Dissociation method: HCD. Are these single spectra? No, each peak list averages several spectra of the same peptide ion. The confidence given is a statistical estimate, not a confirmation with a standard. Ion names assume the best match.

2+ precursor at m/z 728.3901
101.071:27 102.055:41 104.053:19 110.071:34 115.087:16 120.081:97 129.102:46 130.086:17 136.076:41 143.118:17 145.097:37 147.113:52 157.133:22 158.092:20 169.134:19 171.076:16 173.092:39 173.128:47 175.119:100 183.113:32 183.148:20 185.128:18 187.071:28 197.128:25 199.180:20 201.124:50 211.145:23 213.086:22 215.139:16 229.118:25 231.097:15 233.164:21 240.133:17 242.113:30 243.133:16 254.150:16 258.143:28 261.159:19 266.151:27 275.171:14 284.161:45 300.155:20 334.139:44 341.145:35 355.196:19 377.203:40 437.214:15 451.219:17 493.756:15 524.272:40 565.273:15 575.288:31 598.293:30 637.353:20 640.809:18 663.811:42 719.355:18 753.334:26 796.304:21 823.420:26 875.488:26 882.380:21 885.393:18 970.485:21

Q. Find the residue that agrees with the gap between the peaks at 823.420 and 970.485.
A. Delta = 147.065; match: phenylalanine (F) (residue mass 147.068).

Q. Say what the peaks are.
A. 147.113 (y(1)) | 377.203 (y(3)) | 524.272 (y(4)) | 637.353 (y(5)) | 823.420 (y(7)) | 970.485 (y(8)) | 201.124 (b(2)) | 129.102 (y(1)-H2O) | 130.086 (y(1)-NH3) | 258.143 (y(2)-H2O) | 183.113 (b(2)-H2O) | 284.161 (b(3)-H2O) | 355.196 (b(4)-H2O) | 173.128 (a(2)) | 300.155 (int(ADL)) | 334.139 (int(FAD)) | 102.055 (immonium E) | 120.081 (immonium F)

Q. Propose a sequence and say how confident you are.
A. LSTALFADLFTEK (high)

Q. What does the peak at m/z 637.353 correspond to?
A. The peak at m/z 637.353 is the ion y(5), which here means the last 5 residues (LFTEK), charge 1+.